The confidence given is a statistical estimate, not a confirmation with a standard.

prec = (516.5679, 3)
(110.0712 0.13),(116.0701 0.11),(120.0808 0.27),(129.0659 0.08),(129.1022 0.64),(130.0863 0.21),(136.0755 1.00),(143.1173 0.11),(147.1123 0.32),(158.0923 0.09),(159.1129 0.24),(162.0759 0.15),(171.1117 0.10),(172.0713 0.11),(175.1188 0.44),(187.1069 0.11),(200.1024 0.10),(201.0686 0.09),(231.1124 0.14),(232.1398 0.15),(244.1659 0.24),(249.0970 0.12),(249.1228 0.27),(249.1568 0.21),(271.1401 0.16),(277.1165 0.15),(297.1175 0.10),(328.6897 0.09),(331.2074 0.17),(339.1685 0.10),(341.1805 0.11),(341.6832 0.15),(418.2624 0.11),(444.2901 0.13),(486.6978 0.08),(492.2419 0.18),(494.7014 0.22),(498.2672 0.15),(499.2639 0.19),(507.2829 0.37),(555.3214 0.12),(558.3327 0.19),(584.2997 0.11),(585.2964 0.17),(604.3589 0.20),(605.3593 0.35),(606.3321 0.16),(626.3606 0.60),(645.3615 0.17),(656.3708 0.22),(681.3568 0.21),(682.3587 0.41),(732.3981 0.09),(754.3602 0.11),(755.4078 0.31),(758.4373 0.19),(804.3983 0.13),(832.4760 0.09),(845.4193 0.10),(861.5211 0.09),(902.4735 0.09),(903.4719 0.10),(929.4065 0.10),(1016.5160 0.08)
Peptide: MNGNDNFEPRPEK
P(correct): 99%
Mods: none
Formula: C64H98N20O23S
Intensity explained: 22%
Explained peaks: 147.1123 is y1 | 187.1069 is y3++ | 626.3606 is y5 | 755.4078 is y6 | 902.4735 is y7 | 1016.5160 is y8 | 129.1022 is y1-H2O | 130.0863 is y1-NH3 | 120.0808 is Imm-F | 903.4719 is y7 M+1
Probably mixed in: QHPNGLGNSSNLVGR, charge 3, m/z 517.27; its peaks: 175.1188 is y1 | 232.1398 is y2 | 331.2074 is y3 | 444.2901 is y4 | 558.3327 is y5 | 732.3981 is y7

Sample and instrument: Sample from Maribacter sp. MAR_2009_72. Sample conditions: strain: MAR_2009_72 (DSM 29384); material: cells; medium: HaHa_100V with 0.3 g/L casamino acids; treatment: galactose; dose: 2 g/L; time: harvest at OD600 0.25. Digestion of the proteins employed trypsin. The peptide ions were fragmented by HCD; the mass spectrometer was Q Exactive HF.